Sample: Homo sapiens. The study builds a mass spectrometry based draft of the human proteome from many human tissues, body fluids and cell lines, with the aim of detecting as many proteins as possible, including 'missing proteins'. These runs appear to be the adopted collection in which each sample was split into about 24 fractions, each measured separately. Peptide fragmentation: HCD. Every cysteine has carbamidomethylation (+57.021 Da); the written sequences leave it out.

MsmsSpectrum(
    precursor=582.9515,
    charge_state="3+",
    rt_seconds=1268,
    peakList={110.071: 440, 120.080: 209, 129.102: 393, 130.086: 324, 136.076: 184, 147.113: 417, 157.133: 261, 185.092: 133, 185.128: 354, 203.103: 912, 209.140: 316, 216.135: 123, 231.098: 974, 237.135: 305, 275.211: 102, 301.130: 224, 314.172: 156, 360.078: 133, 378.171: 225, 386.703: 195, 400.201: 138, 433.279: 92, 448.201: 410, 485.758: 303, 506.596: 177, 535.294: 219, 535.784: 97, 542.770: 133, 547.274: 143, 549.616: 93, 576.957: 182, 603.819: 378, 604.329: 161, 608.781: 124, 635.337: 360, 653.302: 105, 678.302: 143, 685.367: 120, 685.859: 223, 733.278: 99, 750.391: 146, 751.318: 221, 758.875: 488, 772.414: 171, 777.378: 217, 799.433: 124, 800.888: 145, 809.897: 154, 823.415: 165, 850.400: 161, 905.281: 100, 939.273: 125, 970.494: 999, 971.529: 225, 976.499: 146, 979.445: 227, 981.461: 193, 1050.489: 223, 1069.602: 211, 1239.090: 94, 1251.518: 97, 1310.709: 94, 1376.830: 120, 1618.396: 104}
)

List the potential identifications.
- TEFYHVPTHSDASKK [99%]

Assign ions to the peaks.
110.071 -> H immonium, 120.080 -> F immonium, 129.102 -> y1-18, 130.086 -> y1-17, 136.076 -> Y immonium, 147.113 -> y1, 203.103 -> a2, 209.140 -> int(HV-28), 216.135 -> int(SK), 231.098 -> b2, 237.135 -> int(HV), 275.211 -> y2, 301.130 -> int(YH), 378.171 -> b3, 386.703 -> y7^2+, 400.201 -> int(YHV), 433.279 -> y4, 448.201 -> int(FYH), 485.758 -> y9^2+, 535.294 -> y10^2+, 576.957 -> precursor-18^3+, 603.819 -> y11^2+, 635.337 -> y6, 678.302 -> b5, 758.875 -> y13^2+, 772.414 -> y7, 800.888 -> b14^2+, 823.415 -> y14^2+, 970.494 -> y9

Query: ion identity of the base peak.
The ion observed at m/z 970.494 is y9. It represents the last 9 residues (PTHSDASKK), charge 1+.

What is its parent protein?
PDZ and LIM domain protein 5 (PDLIM5, Q96HC4), residues 248 to 262.

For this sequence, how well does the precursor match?
The expected m/z is 582.9530, making the error -2.6 ppm.